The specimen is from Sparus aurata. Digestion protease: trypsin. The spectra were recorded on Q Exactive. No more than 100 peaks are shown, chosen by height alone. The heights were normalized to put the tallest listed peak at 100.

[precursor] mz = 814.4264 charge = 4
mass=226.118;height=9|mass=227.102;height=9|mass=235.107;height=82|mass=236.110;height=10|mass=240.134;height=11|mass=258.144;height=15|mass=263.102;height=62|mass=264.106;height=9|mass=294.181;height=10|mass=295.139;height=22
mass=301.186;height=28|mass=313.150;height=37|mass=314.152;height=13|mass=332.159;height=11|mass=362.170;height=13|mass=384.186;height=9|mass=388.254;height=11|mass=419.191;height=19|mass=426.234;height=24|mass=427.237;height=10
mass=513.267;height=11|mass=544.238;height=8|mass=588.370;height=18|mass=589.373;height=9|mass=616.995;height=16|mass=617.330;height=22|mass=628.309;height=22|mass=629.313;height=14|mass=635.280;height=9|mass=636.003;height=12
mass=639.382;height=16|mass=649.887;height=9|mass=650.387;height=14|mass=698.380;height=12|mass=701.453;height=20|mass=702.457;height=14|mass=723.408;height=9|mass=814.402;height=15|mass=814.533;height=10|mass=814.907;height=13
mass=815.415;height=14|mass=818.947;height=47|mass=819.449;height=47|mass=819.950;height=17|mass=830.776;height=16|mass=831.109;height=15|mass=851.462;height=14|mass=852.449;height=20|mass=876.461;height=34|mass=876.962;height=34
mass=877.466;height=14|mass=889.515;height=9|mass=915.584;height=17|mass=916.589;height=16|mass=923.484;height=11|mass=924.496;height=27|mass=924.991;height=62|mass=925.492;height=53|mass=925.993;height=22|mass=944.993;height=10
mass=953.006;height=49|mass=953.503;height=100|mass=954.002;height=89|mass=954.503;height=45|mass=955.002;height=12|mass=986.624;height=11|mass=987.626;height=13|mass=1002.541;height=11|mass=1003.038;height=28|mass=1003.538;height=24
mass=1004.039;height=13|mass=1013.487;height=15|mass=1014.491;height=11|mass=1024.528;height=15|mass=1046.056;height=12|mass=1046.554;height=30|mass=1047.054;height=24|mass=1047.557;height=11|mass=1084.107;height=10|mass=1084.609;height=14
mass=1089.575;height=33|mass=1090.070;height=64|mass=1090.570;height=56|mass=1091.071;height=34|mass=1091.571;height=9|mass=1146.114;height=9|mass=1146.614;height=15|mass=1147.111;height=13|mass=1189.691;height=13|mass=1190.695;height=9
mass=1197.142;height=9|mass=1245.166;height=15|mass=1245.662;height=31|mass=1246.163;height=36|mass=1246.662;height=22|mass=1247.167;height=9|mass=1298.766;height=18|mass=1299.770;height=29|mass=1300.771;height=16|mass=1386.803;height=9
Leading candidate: DFVGLSFPTISSVGPNGAIIHYRPLPETNR (prob. 99%)
Formula: C148H228N40O43; Monoisotopic mass: 3253.6884 Da; Intensity explained: 50%; Source protein: Xaa-Pro aminopeptidase 1 (XPNPEP1, A0A671WIK1); Organism: Sparus aurata
Explained peaks:
ion	m/z
y17++ isotope	953.503
y17++ 2nd isotope	954.002
a2	235.107
y20++ isotope	1090.070
b2	263.102
y20++ 2nd isotope	1090.570
y17++	953.006
y14++	818.947
y14++ isotope	819.449
y17++ 3rd isotope	954.503
y23++ 2nd isotope	1246.163
y20++ 3rd isotope	1091.071
y20++	1089.575
y23++ isotope	1245.662
b21-H2O++	1046.554
y16++	924.496
b21-H2O++ isotope	1047.054
y23++ 3rd isotope	1246.662
b4	419.191
y14++ 2nd isotope	819.950
internal GLS	258.144
y21++ isotope	1146.614
y23++	1245.166
y21++ 2nd isotope	1147.111
internal SFP-H2O	314.152
b3	362.170
y19++	1046.056
y11++	698.380
internal SFP	332.159
y18++	1002.541
b21-H2O++ 2nd isotope	1047.557
internal GLS-H2O	240.134
a2 isotope	236.110
b2 isotope	264.106
y21++	1146.114
Probable co-eluting peptide: MLPAMDRPMTLPSFPDVPAGGPEVGVTLPLKPDPQIPGK (5+), giving y3 301.186, y6 639.382, y8 851.462, y11 1189.691